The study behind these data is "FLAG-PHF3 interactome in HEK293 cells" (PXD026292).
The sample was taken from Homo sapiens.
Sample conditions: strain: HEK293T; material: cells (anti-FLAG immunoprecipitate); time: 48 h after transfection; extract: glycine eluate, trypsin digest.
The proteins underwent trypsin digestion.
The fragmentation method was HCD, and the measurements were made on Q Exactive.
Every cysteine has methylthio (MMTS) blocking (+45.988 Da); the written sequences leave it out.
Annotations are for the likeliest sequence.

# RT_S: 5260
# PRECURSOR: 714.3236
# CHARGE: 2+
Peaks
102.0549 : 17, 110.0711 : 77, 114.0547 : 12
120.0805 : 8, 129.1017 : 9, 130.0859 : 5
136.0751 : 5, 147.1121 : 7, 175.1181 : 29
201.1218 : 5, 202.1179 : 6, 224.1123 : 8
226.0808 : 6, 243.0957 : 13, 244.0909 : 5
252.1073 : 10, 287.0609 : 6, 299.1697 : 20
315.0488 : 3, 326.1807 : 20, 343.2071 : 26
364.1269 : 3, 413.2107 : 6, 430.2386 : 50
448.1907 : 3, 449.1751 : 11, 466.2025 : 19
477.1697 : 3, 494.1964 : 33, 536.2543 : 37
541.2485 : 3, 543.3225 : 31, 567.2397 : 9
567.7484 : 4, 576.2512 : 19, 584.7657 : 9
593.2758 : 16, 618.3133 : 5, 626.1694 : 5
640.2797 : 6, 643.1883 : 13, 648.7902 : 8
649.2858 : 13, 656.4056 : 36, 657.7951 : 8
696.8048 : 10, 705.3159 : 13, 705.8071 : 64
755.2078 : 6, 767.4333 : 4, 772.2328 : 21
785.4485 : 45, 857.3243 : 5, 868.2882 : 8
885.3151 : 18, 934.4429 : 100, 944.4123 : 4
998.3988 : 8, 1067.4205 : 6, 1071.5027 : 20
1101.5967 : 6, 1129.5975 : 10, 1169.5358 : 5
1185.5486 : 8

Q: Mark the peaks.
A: y1 +R 175.12; y3 +PA 343.21; y4 +S 430.24; y5 +L 543.32; y6 +L 656.41; y7 +E 785.45; y8 +C 934.44; y9 +H 1071.50; y9(2+) 536.25; y10 +N 1185.55; y10(2+) 593.28; y11(2+) +E 657.80; b1 +[Acetyl]-A 114.05; b2 +E 243.10; b4 +NH 494.20; b5 +C 643.19; b6 +E 772.23; b7 +L 885.32; b8 +L 998.40; y3-17 326.18; y4-17 413.21; y7-18 767.43; y10-17(2+) 584.77; y11-18(2+) 648.79; y11-17(2+) 649.29; b4-17 477.17; b5-17 626.17; b6-17 755.21; b7-17 868.29; b9-18 1067.42; a4 466.20; a7 857.32; p-18(2+) 705.32; p-17(2+) 705.81; internal LS 201.12; internal NH-28 224.11; internal EN-18 226.08; internal EN 244.09; internal NH 252.11; internal HC 287.06; immonium E 102.05; immonium H 110.07

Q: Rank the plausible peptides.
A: [Acetyl]-AENHCELLSPAR - 99%